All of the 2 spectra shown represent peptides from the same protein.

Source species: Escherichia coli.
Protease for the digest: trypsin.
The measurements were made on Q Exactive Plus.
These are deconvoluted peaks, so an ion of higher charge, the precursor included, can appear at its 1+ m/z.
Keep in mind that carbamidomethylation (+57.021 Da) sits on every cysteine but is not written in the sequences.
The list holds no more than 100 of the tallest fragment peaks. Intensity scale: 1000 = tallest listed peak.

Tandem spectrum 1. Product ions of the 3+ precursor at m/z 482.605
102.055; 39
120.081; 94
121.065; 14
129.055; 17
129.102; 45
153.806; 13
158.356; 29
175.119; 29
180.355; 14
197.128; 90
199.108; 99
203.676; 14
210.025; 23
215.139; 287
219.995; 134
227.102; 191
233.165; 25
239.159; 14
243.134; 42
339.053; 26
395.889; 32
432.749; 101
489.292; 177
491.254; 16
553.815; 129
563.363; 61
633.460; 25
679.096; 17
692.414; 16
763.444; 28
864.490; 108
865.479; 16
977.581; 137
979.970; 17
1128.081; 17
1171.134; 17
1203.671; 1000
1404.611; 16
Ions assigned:
102.06  a1
120.08  imm. F
175.12  y1
199.11  internal-PE-CO
215.14  a2
227.10  internal-PE
243.13  b2
432.75  y7^2
489.29  y8^2
553.82  y9^2
563.36  y4
692.41  y5
763.44  y6
864.49  y7
977.58  y8
1203.67  y10
Peptide call: ELPELTAEFIKR (high, 99%)

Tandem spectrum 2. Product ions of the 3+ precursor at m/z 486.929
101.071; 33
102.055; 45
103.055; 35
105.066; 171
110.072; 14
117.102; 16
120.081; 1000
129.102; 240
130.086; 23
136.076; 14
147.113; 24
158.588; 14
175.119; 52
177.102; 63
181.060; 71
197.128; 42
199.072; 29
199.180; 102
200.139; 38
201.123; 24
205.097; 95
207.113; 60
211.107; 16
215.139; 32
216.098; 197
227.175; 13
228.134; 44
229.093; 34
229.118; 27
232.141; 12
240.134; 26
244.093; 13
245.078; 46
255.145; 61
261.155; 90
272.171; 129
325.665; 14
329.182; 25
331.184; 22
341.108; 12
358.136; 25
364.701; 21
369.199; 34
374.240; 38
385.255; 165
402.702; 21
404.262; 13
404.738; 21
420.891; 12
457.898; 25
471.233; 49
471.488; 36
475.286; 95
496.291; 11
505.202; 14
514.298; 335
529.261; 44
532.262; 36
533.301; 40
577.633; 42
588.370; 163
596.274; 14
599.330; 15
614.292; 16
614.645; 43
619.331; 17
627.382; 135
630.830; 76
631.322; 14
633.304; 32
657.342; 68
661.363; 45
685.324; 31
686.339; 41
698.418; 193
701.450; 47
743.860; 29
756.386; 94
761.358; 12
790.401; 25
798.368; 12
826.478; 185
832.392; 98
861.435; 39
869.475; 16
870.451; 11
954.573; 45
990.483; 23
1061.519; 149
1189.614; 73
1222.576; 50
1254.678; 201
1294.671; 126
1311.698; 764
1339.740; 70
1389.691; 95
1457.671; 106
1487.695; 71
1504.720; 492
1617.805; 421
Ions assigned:
101.07  imm. Q
102.06  imm. E
120.08  imm. F
175.12  y1
177.10  a2
205.10  b2
216.10  internal-NE-CO
229.09  internal-GGN
244.09  internal-NE
255.15  y2-NH3
272.17  y2
358.14  internal-GGNE
385.26  y3
404.74  y7-H2O^2
496.29  y4-H2O
505.20  b5
514.30  y4
533.30  y9-H2O^2
599.33  y10^2
619.33  y11-NH3^2
627.38  y5
633.30  b6
698.42  y6
761.36  b7
826.48  y7
832.39  b8
954.57  y8
1254.68  y11
1294.67  y12-NH3
1311.70  y12
Peptide call: FGGNEKQALELPR (high, 99%)

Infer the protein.
Trigger factor (tig, P0A851).

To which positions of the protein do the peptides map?
ELPELTAEFIKR (244-255), FGGNEKQALELPR (322-334).

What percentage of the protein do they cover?
6%, that is 25 of 432 residues.